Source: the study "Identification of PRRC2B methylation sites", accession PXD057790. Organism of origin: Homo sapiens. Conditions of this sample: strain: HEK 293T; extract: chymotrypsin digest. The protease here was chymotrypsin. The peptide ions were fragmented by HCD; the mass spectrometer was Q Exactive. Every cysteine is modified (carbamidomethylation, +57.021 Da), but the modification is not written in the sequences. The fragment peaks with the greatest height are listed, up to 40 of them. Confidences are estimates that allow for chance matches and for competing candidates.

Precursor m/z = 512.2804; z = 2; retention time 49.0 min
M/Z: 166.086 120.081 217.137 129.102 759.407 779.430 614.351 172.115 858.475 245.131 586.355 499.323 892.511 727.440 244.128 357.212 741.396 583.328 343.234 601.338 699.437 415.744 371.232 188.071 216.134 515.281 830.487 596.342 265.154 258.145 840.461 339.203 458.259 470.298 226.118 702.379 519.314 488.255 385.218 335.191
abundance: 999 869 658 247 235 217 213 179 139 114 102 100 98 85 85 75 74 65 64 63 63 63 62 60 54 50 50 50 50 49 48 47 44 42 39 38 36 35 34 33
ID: MLDKLTGVF (confident)
PTMs: none | Molecular formula: C47H78N10O13S | Calculated monoisotopic mass: 1022.5471 Da | Mass error: -0.8 ppm | Intensity explained: 73% | Order taken from the database: D3-K4
Ions assigned: {"120.081": "immonium F", "166.086": "y1", "216.134": "internal DK-CO", "217.137": "a2", "244.128": "internal DK", "245.131": "b2", "258.145": "internal TGV", "265.154": "y2", "343.234": "internal KLT", "357.212": "internal LDK", "458.259": "internal DKLT", "470.298": "internal LDKL", "488.255": "b4", "583.328": "b5-H2O", "601.338": "b5", "702.379": "b6", "741.396": "b7-H2O", "759.407": "b7", "779.430": "y7", "840.461": "b8-H2O", "858.475": "b8", "892.511": "y8"}